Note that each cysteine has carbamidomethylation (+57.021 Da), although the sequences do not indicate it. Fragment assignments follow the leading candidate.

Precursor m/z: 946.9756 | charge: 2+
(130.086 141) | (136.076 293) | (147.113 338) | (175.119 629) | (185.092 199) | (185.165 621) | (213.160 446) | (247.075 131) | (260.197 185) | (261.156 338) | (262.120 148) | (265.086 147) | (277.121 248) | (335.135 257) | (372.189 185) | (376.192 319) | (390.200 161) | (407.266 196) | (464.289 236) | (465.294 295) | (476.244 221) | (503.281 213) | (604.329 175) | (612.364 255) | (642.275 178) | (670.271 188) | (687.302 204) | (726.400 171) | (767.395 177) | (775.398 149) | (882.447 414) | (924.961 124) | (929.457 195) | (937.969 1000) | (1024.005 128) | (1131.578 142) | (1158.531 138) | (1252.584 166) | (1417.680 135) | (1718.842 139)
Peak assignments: 175.119 -> y1 +R, 476.244 -> y4 +TAE, 775.398 -> y7 +GLE, 1252.584 -> y11, 882.447 -> y15 2+, 1417.680 -> b12, 1718.842 -> b15 +TAE, 1158.531 -> b10-NH3, 937.969 -> precursor-H2O 2+
Top candidate: ERELLNSFEGLETAER (90%)
Chemical formula: C80H129N23O30; Precursor error: +4.8 ppm; Share of listed intensity explained: 30%; Bonds covered: 5 of 15; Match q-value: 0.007; Species: Caenorhabditis elegans; Precursor neutral mass: 1891.937 Da; Residues whose order the peaks leave open: R2-L5, N6-E9, G10-E12, T13-E15

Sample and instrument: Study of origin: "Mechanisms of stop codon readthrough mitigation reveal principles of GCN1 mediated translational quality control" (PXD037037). The study's record names Caenorhabditis elegans and Homo sapiens. Digestion was done with trypsin. Instrument: Q Exactive HF (fragmentation by HCD).